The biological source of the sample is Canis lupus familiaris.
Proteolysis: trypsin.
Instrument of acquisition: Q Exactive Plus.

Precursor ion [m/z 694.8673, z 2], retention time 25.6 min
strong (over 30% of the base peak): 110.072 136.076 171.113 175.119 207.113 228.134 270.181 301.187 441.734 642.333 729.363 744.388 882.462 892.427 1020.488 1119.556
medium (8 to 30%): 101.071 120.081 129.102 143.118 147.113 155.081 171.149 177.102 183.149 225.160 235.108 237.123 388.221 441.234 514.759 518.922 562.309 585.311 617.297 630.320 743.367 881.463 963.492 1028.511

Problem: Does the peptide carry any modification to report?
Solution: Nope.

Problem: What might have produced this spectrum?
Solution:
* VAVVQYSGPGQQR, almost certain

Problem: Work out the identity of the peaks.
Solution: y1 175.119 | y5 585.311 | y6 642.333 | y7 729.363 | y8 892.427 | y9 1020.488 | y10 1119.556 | b2 171.113 | b3 270.181 | a2 143.118 | internal GP 155.081 | internal VQ 228.134 | immonium Q 101.071 | immonium Y 136.076

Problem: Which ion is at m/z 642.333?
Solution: What appears at m/z 642.333 is y6, namely the last 6 residues (GPGQQR), charge 1+.

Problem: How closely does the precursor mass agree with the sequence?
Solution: A theoretical m/z of 694.8677 puts the error at -0.6 ppm.

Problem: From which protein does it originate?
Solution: Collagen alpha-1(VI) chain (COL6A1, A0A8C0Z1U8), residues 871 to 883.

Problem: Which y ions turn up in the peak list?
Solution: y1, y5, y6, y7, y8, y9 and y10.